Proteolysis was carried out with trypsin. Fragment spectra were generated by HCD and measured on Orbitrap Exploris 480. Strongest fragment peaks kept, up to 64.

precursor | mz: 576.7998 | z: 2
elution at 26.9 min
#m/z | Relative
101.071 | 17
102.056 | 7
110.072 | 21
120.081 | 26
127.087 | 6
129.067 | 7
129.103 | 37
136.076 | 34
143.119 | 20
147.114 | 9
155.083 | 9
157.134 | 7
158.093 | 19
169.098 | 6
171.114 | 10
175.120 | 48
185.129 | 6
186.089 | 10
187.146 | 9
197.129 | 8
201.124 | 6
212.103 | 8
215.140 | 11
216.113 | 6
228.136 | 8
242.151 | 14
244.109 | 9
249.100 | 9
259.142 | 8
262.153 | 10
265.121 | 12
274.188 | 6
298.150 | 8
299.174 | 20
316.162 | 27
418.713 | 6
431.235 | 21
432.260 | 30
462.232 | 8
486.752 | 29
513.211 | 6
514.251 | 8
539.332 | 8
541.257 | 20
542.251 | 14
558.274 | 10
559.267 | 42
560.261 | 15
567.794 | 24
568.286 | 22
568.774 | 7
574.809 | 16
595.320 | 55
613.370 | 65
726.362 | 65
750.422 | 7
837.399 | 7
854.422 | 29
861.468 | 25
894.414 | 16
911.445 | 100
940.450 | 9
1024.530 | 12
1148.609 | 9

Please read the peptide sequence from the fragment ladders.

Precursor at m/z 576.7998 and 2+, hence neutral mass 1151.585 Da.

y ladder, starting at 19.018 for water plus a proton, read from the C-terminus:
y1 175.120: +156.102 = R
y2 262.153: +87.033 = S
y4 432.260: +170.107 = possibly A + V, or G + L/I
y5 595.320: +163.060 = Y
y6 726.362: +131.042 = M
y7 854.422: +128.060 = Q
y8 911.445: +57.023 = G
y9 1024.530: +113.085 = L/I
From the last y ion to the whole peptide (MH+): 128.06 = possibly Q, or A + G

The b series is read from the N-terminus and starts from a proton (1.007):
b ion 129.067: +128.060 = possibly Q, or A + G
b ion 242.151: +113.084 = L/I
b ion 299.174: +57.023 = G
b ion 558.274: +259.100 = possibly C + R, or M + Q

Sequence with mass gaps: <gap 128.060>LGQMY<gap 170.107>SR. L = Leu or Ile.

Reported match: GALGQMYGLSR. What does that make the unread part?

128.060 Da is GA, whose residues add up to 128.059.
170.107 Da is GL, whose residues add up to 170.106.
Peptide mass: 1151.576 Da (calculated).

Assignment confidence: high
Fragment ions: [(175.120, "y1"), (262.153, "y2"), (432.260, "y4"), (595.320, "y5"), (726.362, "y6"), (854.422, "y7"), (911.445, "y8"), (1024.530, "y9"), (129.067, "b2"), (242.151, "b3"), (299.174, "b4"), (558.274, "b6"), (158.093, "y1-NH3"), (837.399, "y7-NH3"), (418.713, "y7-H2O²⁺"), (894.414, "y8-NH3"), (101.071, "a2"), (567.794, "parent-H2O²⁺"), (568.286, "parent-NH3²⁺"), (143.119, "internal-LG-CO"), (157.134, "internal-AL-CO"), (171.114, "internal-LG"), (185.129, "internal-AL"), (186.089, "internal-GQ"), (201.124, "internal-LS"), (136.076, "immonium Y")]